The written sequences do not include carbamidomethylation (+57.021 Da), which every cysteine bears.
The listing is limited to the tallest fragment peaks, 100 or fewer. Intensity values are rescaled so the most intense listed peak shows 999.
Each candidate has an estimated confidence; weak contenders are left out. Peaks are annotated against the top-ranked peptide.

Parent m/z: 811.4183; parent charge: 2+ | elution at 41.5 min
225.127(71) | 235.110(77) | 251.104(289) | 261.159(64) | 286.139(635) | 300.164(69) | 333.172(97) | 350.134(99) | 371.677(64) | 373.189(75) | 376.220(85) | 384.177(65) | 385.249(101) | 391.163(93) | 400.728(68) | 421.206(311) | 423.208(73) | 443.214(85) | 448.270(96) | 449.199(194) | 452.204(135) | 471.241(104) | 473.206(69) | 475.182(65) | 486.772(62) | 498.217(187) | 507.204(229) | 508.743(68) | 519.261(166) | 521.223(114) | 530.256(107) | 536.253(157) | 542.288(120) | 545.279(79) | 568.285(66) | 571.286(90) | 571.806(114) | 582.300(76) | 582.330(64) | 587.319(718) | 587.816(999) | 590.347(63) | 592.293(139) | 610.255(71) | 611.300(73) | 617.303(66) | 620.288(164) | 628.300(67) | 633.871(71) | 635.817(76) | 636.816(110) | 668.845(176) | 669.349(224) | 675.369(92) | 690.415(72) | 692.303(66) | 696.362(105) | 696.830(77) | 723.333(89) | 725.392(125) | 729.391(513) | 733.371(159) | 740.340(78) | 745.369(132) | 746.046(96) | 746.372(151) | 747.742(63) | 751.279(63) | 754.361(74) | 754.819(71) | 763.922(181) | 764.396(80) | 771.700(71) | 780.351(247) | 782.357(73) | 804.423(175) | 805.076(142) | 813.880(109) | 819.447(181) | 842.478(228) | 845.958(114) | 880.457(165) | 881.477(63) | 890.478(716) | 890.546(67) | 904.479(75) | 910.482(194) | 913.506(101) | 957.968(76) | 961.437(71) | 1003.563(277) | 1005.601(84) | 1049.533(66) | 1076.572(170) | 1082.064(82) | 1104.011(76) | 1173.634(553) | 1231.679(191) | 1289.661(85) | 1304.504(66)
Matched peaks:
333.172,y3 +GEK
519.261,y4 +W
729.391,y6 +PI
842.478,y7 +L
913.506,y8 +A
1076.572,y9 +Y
1173.634,y10 +P
587.319,y10++
668.845,y11++ +Y
286.139,b3 +VAD
449.199,b4 +Y
780.351,b7 +PYA
1289.661,b11
421.206,a4
350.134,int ADY
587.816,y10++ 13C
669.349,y11++ 13C
Top hit: VADYPYALPIWGEK (99%)
Mods: none
Formula: C79H112N16O21
Error: +2.0 ppm
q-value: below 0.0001
Precursor neutral mass: 1620.822 Da
Order taken from the database: V1-D3, P9-I10, G12-K14
Apparently also in the isolation window: YVEDLLAEEIITSK, 2+, precursor 811.93. Ions: b4 507.204, b5 620.288, b6 733.371, y7 819.447, y8 890.478, y9 1003.563, y11 1231.679

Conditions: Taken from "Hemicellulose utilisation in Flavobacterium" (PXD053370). Species of origin: Flavobacterium sp. F52. Whole-cell proteomics of Flavobacterium strains grown on xyloglucan versus glucose as sole carbon source to identify the machinery for xyloglucan utilisation. Triplicate cultures were compared by label-free quantification, revealing an induced polysaccharide utilisation locus (XyGUL). Experimental condition: strain: DSM2064 (UW101); material: whole cells; medium: minimal A medium with xyloglucan. The digesting enzyme was trypsin. Instrument = Orbitrap Fusion.